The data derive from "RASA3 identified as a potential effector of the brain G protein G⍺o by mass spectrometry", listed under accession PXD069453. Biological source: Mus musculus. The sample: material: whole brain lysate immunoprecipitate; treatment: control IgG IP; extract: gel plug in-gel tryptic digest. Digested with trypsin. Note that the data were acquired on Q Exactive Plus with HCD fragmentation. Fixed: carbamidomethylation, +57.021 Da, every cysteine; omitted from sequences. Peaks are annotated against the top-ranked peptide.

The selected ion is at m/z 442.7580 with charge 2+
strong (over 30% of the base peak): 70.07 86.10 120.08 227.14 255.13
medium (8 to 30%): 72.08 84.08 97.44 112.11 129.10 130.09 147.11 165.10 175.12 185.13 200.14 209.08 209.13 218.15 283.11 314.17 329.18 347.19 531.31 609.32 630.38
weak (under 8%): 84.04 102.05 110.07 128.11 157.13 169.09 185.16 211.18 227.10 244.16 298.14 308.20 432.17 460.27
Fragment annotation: y1+ at 147.11 | y2+ at 218.15 | y3+ at 347.19 | y4+ at 460.27 | y5+ at 531.31 | y6+ at 630.38 | b2+ at 255.13 | y1-H2O+ at 129.10 | y1-NH3+ at 130.09 | y2-H2O+ at 200.14 | y3-H2O+ at 329.18 | a2+ at 227.14 | int(AI-CO) at 157.13 | int(AI) at 185.13 | int(AIE) at 314.17 | V immonium at 72.08 | E-H2O immonium at 84.04 | K-NH3 immonium at 84.08 | L/I immonium at 86.10 | E immonium at 102.05
Best hit: [Delta:H(2)C(2)]-DLVAIEAK
Confidence in the match: 0.85
Calculated monoisotopic mass: 883.5015 Da
Cleavages seen: 6 of 7
Source protein: Spectrin beta chain, non-erythrocytic 1 (Sptbn1, Q62261)
Protein positions: 1004-1011
Organism: Mus musculus